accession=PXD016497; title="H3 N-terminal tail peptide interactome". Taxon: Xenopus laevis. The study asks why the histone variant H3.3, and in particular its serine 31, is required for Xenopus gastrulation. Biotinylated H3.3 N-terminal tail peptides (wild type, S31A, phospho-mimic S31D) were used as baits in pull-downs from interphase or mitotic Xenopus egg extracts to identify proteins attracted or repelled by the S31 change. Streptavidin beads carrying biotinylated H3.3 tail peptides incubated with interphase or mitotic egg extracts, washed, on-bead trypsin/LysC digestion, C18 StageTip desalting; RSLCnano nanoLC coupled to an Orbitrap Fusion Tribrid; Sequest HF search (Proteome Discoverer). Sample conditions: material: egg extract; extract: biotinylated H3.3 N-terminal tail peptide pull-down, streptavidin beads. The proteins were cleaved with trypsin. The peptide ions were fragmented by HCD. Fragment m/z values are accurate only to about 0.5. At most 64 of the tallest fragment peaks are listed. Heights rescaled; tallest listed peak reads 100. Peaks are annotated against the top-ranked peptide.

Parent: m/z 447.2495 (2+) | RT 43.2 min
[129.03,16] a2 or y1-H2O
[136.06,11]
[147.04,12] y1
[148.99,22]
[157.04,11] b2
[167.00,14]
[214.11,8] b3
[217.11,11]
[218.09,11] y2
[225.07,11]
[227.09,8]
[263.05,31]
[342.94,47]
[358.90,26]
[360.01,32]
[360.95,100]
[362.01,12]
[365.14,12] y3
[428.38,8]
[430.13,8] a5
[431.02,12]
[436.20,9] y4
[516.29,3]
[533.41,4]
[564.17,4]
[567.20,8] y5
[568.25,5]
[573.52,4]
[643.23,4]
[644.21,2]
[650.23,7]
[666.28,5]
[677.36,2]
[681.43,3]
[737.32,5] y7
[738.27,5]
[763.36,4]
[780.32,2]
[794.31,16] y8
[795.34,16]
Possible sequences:
  VGGLMAFAK (0.99)
Mods: none | Share of listed intensity explained: 22% | Backbone bonds with an ion: 8 of 8 | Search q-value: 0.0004 | Neutral mass: 892.484 Da